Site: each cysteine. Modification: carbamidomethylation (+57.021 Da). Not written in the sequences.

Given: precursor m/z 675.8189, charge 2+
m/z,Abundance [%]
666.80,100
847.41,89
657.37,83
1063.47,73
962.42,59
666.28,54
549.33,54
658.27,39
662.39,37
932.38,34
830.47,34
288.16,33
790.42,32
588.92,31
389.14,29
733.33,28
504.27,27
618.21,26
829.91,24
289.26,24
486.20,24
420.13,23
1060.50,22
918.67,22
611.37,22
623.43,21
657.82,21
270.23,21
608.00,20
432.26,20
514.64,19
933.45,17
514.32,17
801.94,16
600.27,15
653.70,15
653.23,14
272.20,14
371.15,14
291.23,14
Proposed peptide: SSITDGGALEEGSK
Confidence in the match: secure
Modifications: none
Molecular formula: C54H91N15O25
Mass error: -5.8 ppm
Intensity explained: 60%
Bonds covered: 10 of 13
Protein match: C3H1-type domain-containing protein (AB1Y20_014171, A0AB34IGE0)
Protein positions: 63-76
Protein's organism: Prymnesium parvum
Observed mass: 1349.623 Da
Order taken from the database: G12-K14
Annotated peaks: y3 = 291.23; y4 = 420.13; y5 = 549.33; y6 = 662.39; y7 = 733.33; y8 = 790.42; y9 = 847.41; y10 = 962.42; y11 = 1063.47; y12²⁺ = 588.92; b3 = 288.16; b4 = 389.14; b5 = 504.27; b7 = 618.21; b11 = 1060.50; y13-H2O²⁺ = 623.43; b3-H2O = 270.23; b4-H2O = 371.15; b5-H2O = 486.20; b7-H2O = 600.27; p-H2O²⁺ = 666.80

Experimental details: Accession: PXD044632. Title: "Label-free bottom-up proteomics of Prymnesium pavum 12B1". The sample material stems from Prymnesium parvum. Peptides were generated by digestion with trypsin. Instrument: Orbitrap Fusion (fragmentation by CID). Expect fragment mass errors of up to 0.5 m/z.